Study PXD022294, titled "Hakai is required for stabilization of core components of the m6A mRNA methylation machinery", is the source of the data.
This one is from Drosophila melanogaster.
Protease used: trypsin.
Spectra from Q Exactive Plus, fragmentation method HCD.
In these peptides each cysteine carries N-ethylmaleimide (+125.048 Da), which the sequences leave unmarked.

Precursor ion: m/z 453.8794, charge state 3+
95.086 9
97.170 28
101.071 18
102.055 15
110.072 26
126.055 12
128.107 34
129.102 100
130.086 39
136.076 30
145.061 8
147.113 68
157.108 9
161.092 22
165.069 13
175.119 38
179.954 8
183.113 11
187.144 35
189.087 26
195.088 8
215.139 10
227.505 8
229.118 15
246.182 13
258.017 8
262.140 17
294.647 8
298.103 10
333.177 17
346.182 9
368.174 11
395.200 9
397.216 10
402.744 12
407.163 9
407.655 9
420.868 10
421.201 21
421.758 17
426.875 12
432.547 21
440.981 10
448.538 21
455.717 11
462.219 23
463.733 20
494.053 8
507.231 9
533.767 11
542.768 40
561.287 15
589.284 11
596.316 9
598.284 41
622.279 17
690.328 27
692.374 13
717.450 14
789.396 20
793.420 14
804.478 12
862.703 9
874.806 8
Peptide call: M[Oxidation]QTGHVEVEADK
Match confidence: 99%
PTMs: oxidation on M1; Calculated monoisotopic mass: 1358.6136 Da; Bonds covered: 9 of 11; Protein: Aspartyl-tRNA synthetase, mitochondrial, isoform D (AspRS-m, M9PDL2); Residues: 545-556; Species: Drosophila melanogaster; Neutral mass: 1358.616 Da; Residues the ladder does not order: M1-Q2, T3-G4
Annotation:
129.102 → y1-18
147.113 → y1
598.284 → y11-17^2
542.768 → y10^2
130.086 → y1-17
690.328 → y6
110.072 → imm H
462.219 → y4
432.547 → prec-64^3
789.396 → y7
463.733 → y8^2
101.071 → imm Q
262.140 → y2
333.177 → y3
102.055 → imm E
561.287 → y5
533.767 → y10-18^2
395.200 → y7^2
507.231 → b5-64